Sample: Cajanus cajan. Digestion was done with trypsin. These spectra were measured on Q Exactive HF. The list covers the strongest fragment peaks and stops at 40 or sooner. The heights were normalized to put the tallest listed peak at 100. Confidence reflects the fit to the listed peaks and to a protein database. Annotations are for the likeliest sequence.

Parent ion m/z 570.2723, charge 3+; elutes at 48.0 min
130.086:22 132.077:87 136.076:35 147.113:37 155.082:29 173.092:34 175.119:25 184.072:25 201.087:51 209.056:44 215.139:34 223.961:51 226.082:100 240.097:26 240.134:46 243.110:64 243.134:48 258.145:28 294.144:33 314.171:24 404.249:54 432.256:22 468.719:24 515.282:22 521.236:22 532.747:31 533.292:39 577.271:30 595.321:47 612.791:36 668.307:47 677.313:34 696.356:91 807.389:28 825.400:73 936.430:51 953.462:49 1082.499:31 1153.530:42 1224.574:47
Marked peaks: {"147.113": "y1 +K", "404.249": "y3 +KE", "533.292": "y4 +E", "696.356": "y5 +Y", "825.400": "y6 +E", "953.462": "y7 +Q", "1082.499": "y8 +E", "1153.530": "y9 +A", "577.271": "y9^2+", "1224.574": "y10 +A", "612.791": "y10^2+", "677.313": "y11^2+ +E", "243.110": "b2 +NQ", "130.086": "y1-NH3", "258.145": "y2-H2O", "515.282": "y4-H2O", "807.389": "y6-H2O", "936.430": "y7-NH3", "468.719": "y7-NH3^2+", "532.747": "y8-H2O^2+", "668.307": "y11-H2O^2+", "226.082": "b2-NH3", "173.092": "int. EA-CO", "201.087": "int. EA", "215.139": "int. IE-CO", "243.134": "int. IE", "314.171": "int. IEA", "136.076": "imm. Y"}
Leading candidate: NQIEAAEQEYEKEK [99%]
Formula: C72H113N19O29
Error: -0.1 ppm
Cleavages seen: 11 of 13
Protein match: RuBisCO large subunit-binding protein subunit beta, chloroplastic (KK1_014420, A0A151SW31)
Protein positions: 402-415
Species: Cajanus cajan
Order not fixed by the main ion series: N1-Q2, K12-E13